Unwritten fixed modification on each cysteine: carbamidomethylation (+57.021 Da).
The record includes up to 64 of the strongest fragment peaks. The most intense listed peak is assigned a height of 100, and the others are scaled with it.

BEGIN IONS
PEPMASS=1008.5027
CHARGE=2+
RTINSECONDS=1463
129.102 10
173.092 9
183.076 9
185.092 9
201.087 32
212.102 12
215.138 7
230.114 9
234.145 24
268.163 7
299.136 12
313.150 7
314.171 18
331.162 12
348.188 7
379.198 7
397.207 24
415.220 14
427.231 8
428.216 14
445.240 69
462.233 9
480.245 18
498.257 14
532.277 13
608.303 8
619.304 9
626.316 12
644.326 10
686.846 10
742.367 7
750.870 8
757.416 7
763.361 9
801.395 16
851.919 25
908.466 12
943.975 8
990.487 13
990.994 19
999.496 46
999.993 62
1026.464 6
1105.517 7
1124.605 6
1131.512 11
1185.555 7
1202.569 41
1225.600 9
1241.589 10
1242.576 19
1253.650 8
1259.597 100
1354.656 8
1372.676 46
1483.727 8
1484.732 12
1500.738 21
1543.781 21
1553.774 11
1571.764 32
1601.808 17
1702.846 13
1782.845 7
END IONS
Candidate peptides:
1) EALTTQLGPGREGSSSPNSK [0.99]
Modifications: none
Calculated mass: 2014.9920 Da
Matched intensity: 88%
Bond coverage: 16 of 19
Residues whose order the peaks leave open: G10-R11, G13-S14, S19-K20
Ions assigned: y13 1259.597, y4 445.240, precursor-NH3++ 999.993, precursor-H2O++ 999.496, y14 1372.676, y12 1202.569, b2 201.087, b16 1571.764, y17++ 851.919, y2 234.145, b4-H2O 397.207, y15 1500.738, y13-NH3 1242.576, b3 314.171, y16 1601.808, y16++ 801.395, b5-H2O 498.257, b4 415.220, y4-NH3 428.216, y5 532.277, y17 1702.846, internal-SPN 299.136, b6-H2O 626.316, y18++ 908.466, b15 1484.732, internal-PN 212.102, y3-NH3 331.162, b16-H2O 1553.774, y1-H2O 129.102, b6 644.326, y13-H2O 1241.589, y14++ 686.846, a2 173.092, internal-TQ 230.114, b2-H2O 183.076, y8 763.361, internal-SP 185.092, y6 619.304, y19++ 943.975, y14-H2O 1354.656, y15++ 750.870, y4-H2O 427.231, b12 1253.650, y15-NH3 1483.727, b7 757.416, y3 348.188, y12-NH3 1185.555, b18 1782.845, y11 1105.517, y15-NH3++ 742.367, internal-LGP 268.163, internal-LT 215.138, b11 1124.605

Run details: Sample details: run type: standard. Fragmentation was carried out by HCD. The sample consists of synthetic peptides.